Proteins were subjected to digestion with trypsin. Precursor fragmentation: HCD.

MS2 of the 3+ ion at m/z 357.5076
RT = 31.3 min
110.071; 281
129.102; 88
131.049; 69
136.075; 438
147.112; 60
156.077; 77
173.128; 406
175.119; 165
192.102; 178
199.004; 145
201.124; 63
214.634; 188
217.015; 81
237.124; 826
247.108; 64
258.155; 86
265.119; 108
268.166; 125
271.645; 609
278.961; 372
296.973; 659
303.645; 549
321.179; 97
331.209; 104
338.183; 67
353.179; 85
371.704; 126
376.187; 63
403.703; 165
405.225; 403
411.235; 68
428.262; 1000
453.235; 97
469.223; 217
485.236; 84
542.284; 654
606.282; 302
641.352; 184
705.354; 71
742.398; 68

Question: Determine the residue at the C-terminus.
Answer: It is arginine (R).

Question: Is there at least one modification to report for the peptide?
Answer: Yes, as follows: oxidation on M7.

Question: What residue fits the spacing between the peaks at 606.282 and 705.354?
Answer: Spacing 99.072 -> valine (V), residue mass 99.068.

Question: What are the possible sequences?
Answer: {"TYTVHFM[+15.9949]R": 0.99}

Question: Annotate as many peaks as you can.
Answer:
mz,ion
110.071,imm. H
136.075,imm. Y
175.119,y1
237.124,a2
247.108,b2-H2O
258.155,y2-CH4SO
265.119,b2
271.645,y4-CH4SO++
303.645,y4++
321.179,y5-CH4SO++
338.183,int. TVH
353.179,y5++
371.704,y6-CH4SO++
403.703,y6++
405.225,y3-CH4SO
453.235,y7-CH4SO++
469.223,y3
485.236,y7++
542.284,y4-CH4SO
606.282,y4
641.352,y5-CH4SO
705.354,y5
742.398,y6-CH4SO

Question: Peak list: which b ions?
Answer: b2.